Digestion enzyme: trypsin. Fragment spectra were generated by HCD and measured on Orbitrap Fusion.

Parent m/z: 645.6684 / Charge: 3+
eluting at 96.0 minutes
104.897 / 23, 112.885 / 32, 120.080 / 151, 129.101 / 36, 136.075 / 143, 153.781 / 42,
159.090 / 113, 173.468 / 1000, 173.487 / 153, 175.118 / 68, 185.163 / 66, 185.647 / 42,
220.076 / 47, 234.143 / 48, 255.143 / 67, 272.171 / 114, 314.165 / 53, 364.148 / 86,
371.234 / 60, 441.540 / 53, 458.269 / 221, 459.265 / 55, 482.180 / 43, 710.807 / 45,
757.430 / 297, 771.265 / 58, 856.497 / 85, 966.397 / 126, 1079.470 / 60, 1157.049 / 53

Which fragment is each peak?
y1+ +R: 175.118
y2+ +P: 272.171
y3+ +V: 371.234
y4+ +S: 458.269
y6+ +IW: 757.430
y7+ +V: 856.497
b3+ +FTD: 364.148
b9+: 966.397
y2-NH3+: 255.143
y5-NH3++: 314.165
immonium F: 120.080
immonium W: 159.090

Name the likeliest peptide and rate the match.
* FTDITDDSALVIWSVPR (prob. 99%)

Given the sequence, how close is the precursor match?
The error is +2.5 ppm, given a calculated m/z of 645.6668.